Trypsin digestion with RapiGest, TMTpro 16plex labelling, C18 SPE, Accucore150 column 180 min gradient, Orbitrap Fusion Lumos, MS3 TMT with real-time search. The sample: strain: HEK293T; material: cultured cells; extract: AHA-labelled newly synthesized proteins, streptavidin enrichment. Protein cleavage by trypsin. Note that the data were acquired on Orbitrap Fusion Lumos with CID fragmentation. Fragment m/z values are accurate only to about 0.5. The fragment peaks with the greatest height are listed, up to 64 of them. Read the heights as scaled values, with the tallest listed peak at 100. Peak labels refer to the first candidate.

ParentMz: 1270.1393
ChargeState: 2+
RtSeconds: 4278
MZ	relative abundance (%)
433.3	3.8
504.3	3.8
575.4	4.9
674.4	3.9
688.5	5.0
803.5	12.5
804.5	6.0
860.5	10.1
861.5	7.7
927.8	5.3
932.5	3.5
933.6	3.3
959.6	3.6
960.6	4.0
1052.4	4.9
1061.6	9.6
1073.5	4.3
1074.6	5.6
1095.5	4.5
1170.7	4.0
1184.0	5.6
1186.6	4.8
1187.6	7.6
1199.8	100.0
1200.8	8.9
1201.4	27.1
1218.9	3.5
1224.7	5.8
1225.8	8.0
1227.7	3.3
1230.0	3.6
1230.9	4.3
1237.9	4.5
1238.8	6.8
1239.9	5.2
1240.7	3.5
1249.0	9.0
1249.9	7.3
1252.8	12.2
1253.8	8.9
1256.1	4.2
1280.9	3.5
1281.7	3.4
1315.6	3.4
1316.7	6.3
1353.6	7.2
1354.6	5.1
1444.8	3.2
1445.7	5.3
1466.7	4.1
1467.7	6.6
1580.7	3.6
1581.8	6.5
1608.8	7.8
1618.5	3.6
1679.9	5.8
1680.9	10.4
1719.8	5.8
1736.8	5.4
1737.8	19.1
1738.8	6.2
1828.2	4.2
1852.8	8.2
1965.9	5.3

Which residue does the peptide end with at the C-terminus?
R, arginine.

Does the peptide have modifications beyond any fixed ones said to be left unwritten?
Yes. To report: a TMTpro tag on the N-terminus.

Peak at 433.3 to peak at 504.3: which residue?
Observed difference: 71.0. Matching residue: alanine (A). Residue mass: 71.0.

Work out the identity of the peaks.
433.3 b1; 504.3 b2; 575.4 b3; 674.4 y6; 688.5 b4; 803.5 b5; 860.5 y7; 932.5 b6; 959.6 y8; 1073.5 y9; 1095.5 b7; 1186.6 y10; 1224.7 b8; 1315.6 y11; 1353.6 b9; 1354.6 b9 13C; 1444.8 y12; 1466.7 b10; 1580.7 b11; 1679.9 b12; 1719.8 y14-NH3; 1736.8 y14; 1965.9 a14

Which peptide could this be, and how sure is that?
[+304.2071]-QAALDEYEELNVWQVNASR
Conf.: very high
Could also be: none close

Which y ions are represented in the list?
y6, y7, y8, y9, y10, y11, y12 and y14.

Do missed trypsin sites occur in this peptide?
Missed cleavages: none.

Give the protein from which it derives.
DNA replication licensing factor MCM7 (MCM7, P33993), residues 695 to 713.

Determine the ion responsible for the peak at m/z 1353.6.
The peak at m/z 1353.6 belongs to b9, i.e. the first 9 residues (QAALDEYEE), charge 1+.